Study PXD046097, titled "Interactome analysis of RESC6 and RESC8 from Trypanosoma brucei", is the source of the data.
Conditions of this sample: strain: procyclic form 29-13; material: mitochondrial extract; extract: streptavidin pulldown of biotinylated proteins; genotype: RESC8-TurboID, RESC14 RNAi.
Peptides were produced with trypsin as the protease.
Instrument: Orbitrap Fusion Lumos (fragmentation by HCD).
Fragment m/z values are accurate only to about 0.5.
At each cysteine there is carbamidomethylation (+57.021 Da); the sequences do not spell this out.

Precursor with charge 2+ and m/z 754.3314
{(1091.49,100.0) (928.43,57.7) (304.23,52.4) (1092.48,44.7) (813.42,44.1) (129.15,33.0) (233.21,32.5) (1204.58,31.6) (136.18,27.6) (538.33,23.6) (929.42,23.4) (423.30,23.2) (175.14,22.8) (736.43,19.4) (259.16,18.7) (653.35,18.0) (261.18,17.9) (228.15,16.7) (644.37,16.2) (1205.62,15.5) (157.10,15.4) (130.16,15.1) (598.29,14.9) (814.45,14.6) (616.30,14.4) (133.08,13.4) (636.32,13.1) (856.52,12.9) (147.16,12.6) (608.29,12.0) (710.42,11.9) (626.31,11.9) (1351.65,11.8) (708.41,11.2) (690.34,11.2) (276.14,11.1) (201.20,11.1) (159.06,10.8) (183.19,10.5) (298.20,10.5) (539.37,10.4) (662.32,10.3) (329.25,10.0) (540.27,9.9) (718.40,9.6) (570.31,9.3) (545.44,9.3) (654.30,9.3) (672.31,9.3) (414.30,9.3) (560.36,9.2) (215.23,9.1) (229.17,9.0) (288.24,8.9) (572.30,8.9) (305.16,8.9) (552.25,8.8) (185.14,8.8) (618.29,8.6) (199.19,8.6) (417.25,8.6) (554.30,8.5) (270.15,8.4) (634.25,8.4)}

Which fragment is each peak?
175.14 (y1+ +R) | 423.30 (y3+ +FT) | 538.33 (y4+ +D) | 653.35 (y5+ +D) | 813.42 (y6+ +C) | 928.43 (y7+ +D) | 1091.49 (y8+ +Y) | 1204.58 (y9+ +L) | 1351.65 (y10+ +F) | 157.10 (b2+ +GV) | 304.23 (b3+ +F) | 417.25 (b4+ +L) | 259.16 (y2-NH3+) | 636.32 (y5-NH3+) | 129.15 (a2+) | 276.14 (y2+ or a3+) | 136.18 (immonium Y) | 539.37 (y4+ 13C) | 654.30 (y5+ 13C) | 814.45 (y6+ 13C) | 929.42 (y7+ 13C) | 1092.48 (y8+ 13C) | 1205.62 (y9+ 13C)

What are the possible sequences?
GVFLYDCDDFTR (99%)

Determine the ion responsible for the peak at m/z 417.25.
At m/z 417.25 the ion is b4+, which denotes the first 4 residues (GVFL), charge 1+.

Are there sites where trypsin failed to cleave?
No missed sites.

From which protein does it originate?
EF-hand domain-containing family member C2 (Tb05.26K5.190, Q57ZX1), residues 374 to 385.